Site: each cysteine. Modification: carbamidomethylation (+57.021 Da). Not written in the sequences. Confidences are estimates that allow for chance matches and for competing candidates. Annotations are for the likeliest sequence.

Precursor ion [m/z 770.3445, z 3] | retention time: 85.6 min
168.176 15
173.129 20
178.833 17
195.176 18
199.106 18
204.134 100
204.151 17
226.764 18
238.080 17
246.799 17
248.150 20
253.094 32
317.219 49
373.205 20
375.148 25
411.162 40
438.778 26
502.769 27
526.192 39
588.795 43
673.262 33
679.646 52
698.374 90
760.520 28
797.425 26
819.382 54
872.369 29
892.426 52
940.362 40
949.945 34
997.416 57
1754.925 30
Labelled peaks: 204.13: y2; 892.43: y17++; 317.22: y3; 940.36: b18++; 411.16: b4; 526.19: b5; 949.95: y18++; 673.26: b6; 872.37: b9
Peptide: SGEHDFGAAFDGDGDRNMILGK (confidence 90%)
Formula: C97H145N29O35S
Matched intensity: 38%
Bond coverage: 7 of 21
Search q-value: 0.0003
Protein match: Phosphoglucomutase-1 (Pgm1, Q9D0F9)
Protein positions: 278-299
Protein's organism: Mus musculus

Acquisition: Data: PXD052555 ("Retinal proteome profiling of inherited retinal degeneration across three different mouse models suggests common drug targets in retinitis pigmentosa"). Biological source: Mus musculus. Retinal proteomes of inherited retinal degeneration mouse models were compared with age- and sex-matched wild-type mice to find shared disease pathways and possible drug targets in retinitis pigmentosa. This set holds the rd10 cohort reared in darkness to postnatal day 28, then moved to cyclic light and sampled at postnatal day 38, with 6 rd10 and 6 wild-type retinas analysed by data-dependent acquisition. Sample details: material: retina; genotype: wild type; health: healthy; time: postnatal day 38; setting: dark rearing to postnatal day 28, then cyclic light rearing for 9 days; sex: male. Peptides were generated by digestion with trypsin. MS2 spectra: HCD, acquired on Q Exactive.